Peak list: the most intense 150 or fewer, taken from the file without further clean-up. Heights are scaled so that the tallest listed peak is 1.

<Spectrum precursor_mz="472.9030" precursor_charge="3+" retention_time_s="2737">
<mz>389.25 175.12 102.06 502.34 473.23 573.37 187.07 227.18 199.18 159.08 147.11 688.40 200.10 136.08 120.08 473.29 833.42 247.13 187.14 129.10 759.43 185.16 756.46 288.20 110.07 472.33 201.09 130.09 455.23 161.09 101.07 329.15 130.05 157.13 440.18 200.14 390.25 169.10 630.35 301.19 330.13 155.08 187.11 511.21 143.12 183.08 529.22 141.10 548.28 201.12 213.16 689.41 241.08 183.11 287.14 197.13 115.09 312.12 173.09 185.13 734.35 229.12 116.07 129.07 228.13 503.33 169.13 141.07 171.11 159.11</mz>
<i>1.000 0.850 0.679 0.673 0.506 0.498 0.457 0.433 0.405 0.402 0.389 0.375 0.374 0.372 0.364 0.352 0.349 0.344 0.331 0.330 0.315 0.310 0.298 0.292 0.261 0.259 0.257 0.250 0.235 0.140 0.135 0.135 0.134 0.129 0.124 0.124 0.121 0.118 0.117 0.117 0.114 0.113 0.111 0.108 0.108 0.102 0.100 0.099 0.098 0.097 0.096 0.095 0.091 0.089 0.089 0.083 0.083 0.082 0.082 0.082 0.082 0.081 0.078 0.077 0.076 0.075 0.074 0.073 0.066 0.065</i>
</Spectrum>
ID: EEAQAEADALTIR
Est. probability: 0.99
Formula: C58H97N17O24
Precursor error: -1.5 ppm
Explained intensity: 36%
Cleavages seen: 9 of 12
Order taken from the database: E1-A3, Q4-A5
Labelled peaks: 175.12 y1, 288.20 y2, 389.25 y3, 502.34 y4, 573.37 y5, 688.40 y6, 759.43 y7, 330.13 b3, 529.22 b5, 241.08 b2-H2O, 312.12 b3-H2O, 440.18 b4-H2O, 511.21 b5-H2O, 102.06 a1, 329.15 int(EAQ), 101.07 imm(Q), 390.25 y3 isotope, 689.41 y6 isotope

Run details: Source species: Paracoccus denitrificans PD1222. Sample conditions: strain: PD1222; material: cells; time: mid-exponential phase; extract: SDS lysate, tryptic peptides (SP3). Protein cleavage by trypsin. Data acquired on Q Exactive.